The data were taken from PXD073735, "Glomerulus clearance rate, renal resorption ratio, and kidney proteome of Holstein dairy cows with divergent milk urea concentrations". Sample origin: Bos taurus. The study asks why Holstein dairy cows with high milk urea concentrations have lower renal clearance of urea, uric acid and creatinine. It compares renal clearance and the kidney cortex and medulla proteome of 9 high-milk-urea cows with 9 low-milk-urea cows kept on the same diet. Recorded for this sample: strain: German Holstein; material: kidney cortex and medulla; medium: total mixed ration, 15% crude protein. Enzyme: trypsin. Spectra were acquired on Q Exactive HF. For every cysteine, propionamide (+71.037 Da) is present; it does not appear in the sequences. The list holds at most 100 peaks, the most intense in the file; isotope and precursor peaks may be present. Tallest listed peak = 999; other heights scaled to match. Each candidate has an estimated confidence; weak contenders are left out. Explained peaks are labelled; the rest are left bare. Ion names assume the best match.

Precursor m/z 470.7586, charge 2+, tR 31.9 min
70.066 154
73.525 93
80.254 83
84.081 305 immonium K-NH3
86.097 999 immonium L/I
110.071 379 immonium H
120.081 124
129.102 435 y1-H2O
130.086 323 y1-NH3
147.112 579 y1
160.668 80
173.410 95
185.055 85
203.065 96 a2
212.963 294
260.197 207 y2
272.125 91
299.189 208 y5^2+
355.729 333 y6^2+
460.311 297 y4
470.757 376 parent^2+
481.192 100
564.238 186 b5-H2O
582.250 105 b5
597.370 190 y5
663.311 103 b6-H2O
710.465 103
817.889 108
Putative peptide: DDIHTVLK (confidence 0.99)
Mods: none | Elemental formula: C41H69N11O14 | Explained intensity: 78% | Bond coverage: 6 of 7 | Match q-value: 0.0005 | Source protein: Eukaryotic translation elongation factor 1 epsilon-1 (EEF1E1, Q3SZ15) | Observed mass: 939.503 Da